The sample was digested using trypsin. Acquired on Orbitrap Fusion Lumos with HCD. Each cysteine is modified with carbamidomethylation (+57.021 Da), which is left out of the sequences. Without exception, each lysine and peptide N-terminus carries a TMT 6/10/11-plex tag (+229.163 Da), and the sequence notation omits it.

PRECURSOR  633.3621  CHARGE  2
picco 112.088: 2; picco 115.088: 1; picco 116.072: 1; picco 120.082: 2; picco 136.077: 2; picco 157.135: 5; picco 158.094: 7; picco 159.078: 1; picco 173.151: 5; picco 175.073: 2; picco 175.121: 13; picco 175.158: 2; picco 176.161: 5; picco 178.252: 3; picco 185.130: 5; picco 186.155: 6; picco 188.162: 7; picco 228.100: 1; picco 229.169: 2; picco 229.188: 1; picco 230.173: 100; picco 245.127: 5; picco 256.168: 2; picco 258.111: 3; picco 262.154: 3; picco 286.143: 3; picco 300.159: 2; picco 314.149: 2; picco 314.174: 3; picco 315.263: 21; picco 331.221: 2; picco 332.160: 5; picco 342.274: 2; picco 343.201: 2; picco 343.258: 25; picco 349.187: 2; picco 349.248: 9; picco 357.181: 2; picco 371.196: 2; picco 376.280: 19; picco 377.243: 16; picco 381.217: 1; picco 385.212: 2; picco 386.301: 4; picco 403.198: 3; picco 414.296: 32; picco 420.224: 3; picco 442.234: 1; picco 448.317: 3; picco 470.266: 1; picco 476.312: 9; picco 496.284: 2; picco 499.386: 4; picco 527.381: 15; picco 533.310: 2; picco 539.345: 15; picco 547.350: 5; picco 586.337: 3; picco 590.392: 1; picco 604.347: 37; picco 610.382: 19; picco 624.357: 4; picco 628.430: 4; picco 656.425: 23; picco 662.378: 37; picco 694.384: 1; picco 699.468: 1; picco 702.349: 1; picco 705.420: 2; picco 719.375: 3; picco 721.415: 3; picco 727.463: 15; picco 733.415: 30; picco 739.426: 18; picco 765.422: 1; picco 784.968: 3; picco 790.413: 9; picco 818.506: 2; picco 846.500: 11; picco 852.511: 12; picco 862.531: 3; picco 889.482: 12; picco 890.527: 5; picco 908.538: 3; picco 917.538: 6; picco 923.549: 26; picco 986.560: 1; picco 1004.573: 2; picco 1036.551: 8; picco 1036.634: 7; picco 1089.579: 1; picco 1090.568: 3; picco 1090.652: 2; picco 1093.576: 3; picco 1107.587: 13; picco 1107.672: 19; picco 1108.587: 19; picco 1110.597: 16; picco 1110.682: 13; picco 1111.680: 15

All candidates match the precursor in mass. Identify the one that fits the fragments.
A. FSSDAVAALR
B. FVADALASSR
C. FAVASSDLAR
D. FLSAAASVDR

FVADALASSR, candidate B.

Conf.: 0.99
Marked peaks: 175.121: y1+, 262.154: y2+, 349.187: y3+, 420.224: y4+, 533.310: y5+, 604.347: y6+, 719.375: y7+, 790.413: y8+, 889.482: y9+, 377.243: b1+, 476.312: b2+, 547.350: b3+, 662.378: b4+, 733.415: b5+, 846.500: b6+, 917.538: b7+, 1004.573: b8+, 158.094: y1-NH3+, 245.127: y2-NH3+, 332.160: y3-NH3+, 403.198: y4-NH3+, 586.337: y6-H2O+, 702.349: y7-NH3+, 986.560: b8-H2O+, 349.248: a1+, 448.317: a2+, 705.420: a5+, 818.506: a6+, 624.357: precursor-H2O++, 256.168: int(ALA), 258.111: int(ADA), 286.143: int(VAD), 300.159: int(DAL), 343.201: int(ALAS), 357.181: int(VADA), 371.196: int(ADAL), 112.088: imm R-NH3, 120.082: imm F, 230.173: cleaved tag
Probably co-isolated: IAIEAYK, charge 2, m/z 633.40; its peaks: 376.280: y1+, 414.296: b2+, 527.381: b3+, 539.345: y2+, 610.382: y3+, 656.425: b4+, 727.463: b5+, 739.426: y4+, 852.511: y5+, 890.527: b6+, 923.549: y6+